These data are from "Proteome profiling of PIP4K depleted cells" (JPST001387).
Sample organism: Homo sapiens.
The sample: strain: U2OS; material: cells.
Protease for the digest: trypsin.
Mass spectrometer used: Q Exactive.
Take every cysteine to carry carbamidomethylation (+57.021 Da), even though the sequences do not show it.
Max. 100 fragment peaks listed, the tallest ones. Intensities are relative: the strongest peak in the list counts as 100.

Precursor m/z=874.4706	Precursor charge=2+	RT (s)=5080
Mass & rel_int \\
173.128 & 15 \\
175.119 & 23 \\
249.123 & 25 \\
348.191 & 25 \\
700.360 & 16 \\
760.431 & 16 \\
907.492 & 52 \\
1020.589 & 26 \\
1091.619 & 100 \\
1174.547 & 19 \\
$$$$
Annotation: a2 (173.13); y1 (175.12); int(FT) (249.12); y6 (760.43); y7 (907.49); y8 (1020.59); y9 (1091.62)
Suggested sequence: SINDNIAIFTEVQKR
Reliability: 90%
Formula: C76H126N22O25; Calculated monoisotopic mass: 1746.9264 Da; Precursor mass error: +0.1 ppm; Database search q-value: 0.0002; Source protein: Cytoskeleton-associated protein 4 (CKAP4, Q07065); Protein positions: 247-261; Protein's organism: Homo sapiens; Precursor neutral mass: 1746.927 Da; Order not fixed by the main ion series: S1-I6, T10-K14